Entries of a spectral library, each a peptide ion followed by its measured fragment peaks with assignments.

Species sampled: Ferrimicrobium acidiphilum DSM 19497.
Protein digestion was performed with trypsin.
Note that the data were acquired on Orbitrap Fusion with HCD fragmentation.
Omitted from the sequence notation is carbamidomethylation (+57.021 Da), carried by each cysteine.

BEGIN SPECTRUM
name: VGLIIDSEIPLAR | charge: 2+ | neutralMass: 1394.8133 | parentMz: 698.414
MZ | Int. | annotation
157.097 | 4 | b2
175.118 | 4 | y1
199.180 | 12 | int(LI-28)
225.160 | 8 | 
227.175 | 5 | int(LI)
270.181 | 55 | b3
284.197 | 11 | int(GLI)
338.244 | 3 | 
342.205 | 2 | int(IID)
355.270 | 22 | a4
383.265 | 21 | b4
397.281 | 5 | int(GLII)
439.266 | 5 | y4-17
445.196 | 2 | int(IDSE)
451.328 | 2 | 
456.293 | 33 | y4
468.356 | 3 | a5
469.353 | 1 | 
496.352 | 3 | b5
498.292 | 2 | 
549.299 | 2 | 
558.272 | 2 | 
569.377 | 19 | y5
611.374 | 1 | b6
714.372 | 2 | 
785.451 | 39 | y7
882.466 | 3 | y8-18
883.461 | 3 | 
884.451 | 4 | 
900.479 | 89 | y8
995.545 | 3 | y9-18
996.555 | 4 | y9-18 13C
997.535 | 2 | 
1013.561 | 100 | y9
1014.814 | 1 | 
1126.644 | 21 | y10
1127.649 | 22 | y10 13C
1239.718 | 2 | 
1296.752 | 2 | y12
1297.750 | 4 | 
END SPECTRUM
ID confidence: confident, 99%